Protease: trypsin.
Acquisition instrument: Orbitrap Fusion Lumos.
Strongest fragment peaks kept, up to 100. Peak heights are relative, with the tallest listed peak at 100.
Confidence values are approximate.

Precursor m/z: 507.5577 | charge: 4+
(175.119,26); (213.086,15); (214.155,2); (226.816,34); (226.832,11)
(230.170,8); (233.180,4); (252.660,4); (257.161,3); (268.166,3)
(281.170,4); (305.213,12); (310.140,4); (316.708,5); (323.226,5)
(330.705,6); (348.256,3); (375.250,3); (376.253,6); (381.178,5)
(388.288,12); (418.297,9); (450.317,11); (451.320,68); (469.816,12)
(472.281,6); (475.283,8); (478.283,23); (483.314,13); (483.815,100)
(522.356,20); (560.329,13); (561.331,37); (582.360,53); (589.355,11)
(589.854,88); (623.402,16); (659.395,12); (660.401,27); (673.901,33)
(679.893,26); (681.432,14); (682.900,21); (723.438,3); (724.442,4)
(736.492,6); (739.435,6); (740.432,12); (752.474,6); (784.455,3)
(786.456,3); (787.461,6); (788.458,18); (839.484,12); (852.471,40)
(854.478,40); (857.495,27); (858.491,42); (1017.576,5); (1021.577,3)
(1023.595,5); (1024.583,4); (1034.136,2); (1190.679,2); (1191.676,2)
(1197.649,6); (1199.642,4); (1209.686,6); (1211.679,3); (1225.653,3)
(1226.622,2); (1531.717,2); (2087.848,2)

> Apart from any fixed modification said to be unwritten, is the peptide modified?
Yes. Modification entry: a TMTpro tag on the N-terminus, a TMTpro tag on K4 and a TMTpro tag on K11.

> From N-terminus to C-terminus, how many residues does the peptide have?
The peptide has 11 residues.

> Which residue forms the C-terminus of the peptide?
That is lysine (K).

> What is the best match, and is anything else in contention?
(+304.21)-GTAK(+304.21)PDPAVMK(+304.21)
Probability: 99%
Alternatives: none found

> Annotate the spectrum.
268.166	int PAV
305.213	whole tag
310.140	int PDP
381.178	int PDPA
451.320	y1
483.815	b4++
582.360	y2
589.854	b6++
673.901	b8++
681.432	y3
723.438	b9++
752.474	y4

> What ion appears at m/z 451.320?
That peak, m/z 451.320, is y1: the last residue (K), charge 1+.